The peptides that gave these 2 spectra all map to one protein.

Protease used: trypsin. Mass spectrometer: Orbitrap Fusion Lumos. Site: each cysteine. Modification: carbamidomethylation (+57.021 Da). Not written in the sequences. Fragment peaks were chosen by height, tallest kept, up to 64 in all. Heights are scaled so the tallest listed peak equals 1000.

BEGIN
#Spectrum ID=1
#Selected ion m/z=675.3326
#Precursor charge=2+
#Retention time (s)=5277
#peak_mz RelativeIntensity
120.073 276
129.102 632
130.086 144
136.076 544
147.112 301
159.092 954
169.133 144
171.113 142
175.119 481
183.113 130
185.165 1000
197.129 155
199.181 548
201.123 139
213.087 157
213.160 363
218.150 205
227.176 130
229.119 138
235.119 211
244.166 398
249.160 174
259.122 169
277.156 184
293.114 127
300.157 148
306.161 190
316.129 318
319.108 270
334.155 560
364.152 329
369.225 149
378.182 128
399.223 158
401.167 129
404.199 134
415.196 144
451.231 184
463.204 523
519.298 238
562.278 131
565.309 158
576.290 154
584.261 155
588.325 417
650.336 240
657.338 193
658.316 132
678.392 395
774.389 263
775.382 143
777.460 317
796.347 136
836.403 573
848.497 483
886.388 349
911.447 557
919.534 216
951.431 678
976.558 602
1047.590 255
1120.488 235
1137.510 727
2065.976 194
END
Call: LVWDGEMGMIAK (high)
Labelled peaks:
129.10 y1-H2O
130.09 y1-NH3
147.11 y1
159.09 imm W
185.17 a2
201.12 y2-NH3
213.16 b2
218.15 y2
519.30 y5
650.34 y6
836.40 y8
951.43 y9
1120.49 y10-NH3
1137.51 y10

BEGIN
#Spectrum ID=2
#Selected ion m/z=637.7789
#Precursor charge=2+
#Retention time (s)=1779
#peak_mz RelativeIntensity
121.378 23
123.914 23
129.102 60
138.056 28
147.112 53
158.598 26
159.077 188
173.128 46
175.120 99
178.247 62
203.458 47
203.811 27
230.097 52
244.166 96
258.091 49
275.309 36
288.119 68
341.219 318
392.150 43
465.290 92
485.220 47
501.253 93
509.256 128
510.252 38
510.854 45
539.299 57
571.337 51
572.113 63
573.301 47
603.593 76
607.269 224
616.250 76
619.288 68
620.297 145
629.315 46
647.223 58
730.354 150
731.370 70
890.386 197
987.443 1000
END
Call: TGEPCTQCPPK (high)
Labelled peaks:
129.10 y1-H2O
147.11 y1
159.08 b2
230.10 internal PC-CO
244.17 y2
258.09 internal PC
288.12 b3
341.22 y3
485.22 y8-H2O++
501.25 y4
629.32 y5
730.35 y6
890.39 y7
987.44 y8

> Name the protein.
SCP domain-containing protein (g.14591, A0A1B6GJA4, Cuerna arida).

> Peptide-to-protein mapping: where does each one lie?
LVWDGEMGMIAK (100-111), TGEPCTQCPPK (241-251).

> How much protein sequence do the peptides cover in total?
Coverage 8% (23/305 residues).